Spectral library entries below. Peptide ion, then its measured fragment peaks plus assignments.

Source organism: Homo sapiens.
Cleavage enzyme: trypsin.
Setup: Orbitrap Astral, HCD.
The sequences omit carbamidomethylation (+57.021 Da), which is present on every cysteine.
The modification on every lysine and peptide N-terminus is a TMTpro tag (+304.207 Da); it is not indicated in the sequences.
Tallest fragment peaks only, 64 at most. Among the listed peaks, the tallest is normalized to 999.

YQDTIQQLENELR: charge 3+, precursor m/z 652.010
110.071=163 / 120.082=131 / 136.075=206 <imm. Y> / 175.118=345 <y1> / 197.128=133 / 199.072=128 / 230.171=166 / 240.099=266 / 271.176=167 <y2-NH3> / 288.202=289 <y2>
298.670=109 / 305.214=162 <whole tag> / 397.706=187 / 440.245=251 / 446.252=203 / 450.254=103 / 467.276=142 / 468.276=590 <b1> / 479.223=105 / 505.771=303
506.262=267 <y8-H2O^2> / 531.288=300 <y4> / 544.620=145 / 583.719=117 / 596.335=308 <b2> / 606.209=147 / 646.331=189 <p-NH3^3> / 660.327=355 <y5> / 683.368=109 <a3> / 692.439=146
700.943=100 / 709.380=105 / 711.362=999 <b3> / 748.530=170 / 773.418=440 <y6> / 794.397=407 <b4-H2O> / 812.415=978 <b4> / 825.614=120 / 832.958=104 / 845.449=107
847.809=196 / 858.429=475 / 858.665=625 / 879.494=115 / 883.454=125 <y7-H2O> / 884.440=315 <y7-NH3> / 901.471=424 <y7> / 901.730=333 / 901.984=163 / 925.496=106 <b5>
927.986=199 / 929.740=333 / 929.897=139 / 955.879=335 / 965.941=288 / 1011.519=149 <y8-H2O> / 1012.501=199 <y8-NH3> / 1029.527=652 <y8> / 1055.935=159 / 1075.797=368
1090.569=134 / 1142.608=148 <y9> / 1202.319=217 / 1334.202=107
ID confidence: 0.99